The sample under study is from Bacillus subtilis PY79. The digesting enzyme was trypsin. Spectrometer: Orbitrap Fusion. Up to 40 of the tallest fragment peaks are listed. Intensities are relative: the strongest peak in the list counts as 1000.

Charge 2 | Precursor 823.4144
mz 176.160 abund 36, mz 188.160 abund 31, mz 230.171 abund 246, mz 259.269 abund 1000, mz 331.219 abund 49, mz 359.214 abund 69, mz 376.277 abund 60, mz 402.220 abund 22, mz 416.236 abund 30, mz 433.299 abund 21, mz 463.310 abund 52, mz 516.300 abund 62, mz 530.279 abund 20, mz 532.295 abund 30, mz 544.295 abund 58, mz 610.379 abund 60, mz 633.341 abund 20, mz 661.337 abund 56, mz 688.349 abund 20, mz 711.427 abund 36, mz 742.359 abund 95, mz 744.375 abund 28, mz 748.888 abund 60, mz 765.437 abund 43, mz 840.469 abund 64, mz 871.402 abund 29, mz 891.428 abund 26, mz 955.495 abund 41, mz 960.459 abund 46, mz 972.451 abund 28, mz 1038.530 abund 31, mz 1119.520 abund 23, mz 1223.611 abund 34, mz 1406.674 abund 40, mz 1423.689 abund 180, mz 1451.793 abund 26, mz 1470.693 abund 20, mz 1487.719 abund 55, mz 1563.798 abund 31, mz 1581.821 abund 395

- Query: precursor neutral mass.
  With 1.00728 as the proton mass, (m/z − 1.00728) × 2 = 1644.814 Da.

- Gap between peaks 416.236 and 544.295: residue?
  The observed gap, 128.059, agrees with the residue mass of glutamine (Q), 128.059.

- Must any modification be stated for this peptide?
  Yes; a TMT 6/10/11-plex tag on the N-terminus, oxidation on M4 and a TMT 6/10/11-plex tag on K10.

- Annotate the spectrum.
  376.277 is y1 +K(tmt), 463.310 is y2 +S, 610.379 is y3 +F, 711.427 is y4 +T, 840.469 is y5 +E, 955.495 is y6 +D, 359.214 is b1 +(tmt)-E, 416.236 is b2 +G, 544.295 is b3 +Q, 1038.530 is y7-CH4SO, 1223.611 is y9-CH4SO, 742.359 is b5-CH4SO, 871.402 is b6-CH4SO, 972.451 is b7-CH4SO, 1119.520 is b8-CH4SO, 331.219 is a1, 516.300 is a3, 230.171 is intact tag

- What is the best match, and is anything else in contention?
  (tmt)-EGQM(ox)DETFSK(tmt) (prob. 90%)

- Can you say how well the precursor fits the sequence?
  Taking 823.4108 as the calculated m/z, the error equals +4.4 ppm.

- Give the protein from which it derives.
  Foldase protein PrsA (prsA, P24327), residues 188 to 197.

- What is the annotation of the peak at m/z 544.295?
  m/z 544.295 is labelled b3, which refers to the first 3 residues (EGQ), charge 1+.

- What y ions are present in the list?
  y1, y2, y3, y4, y5 and y6.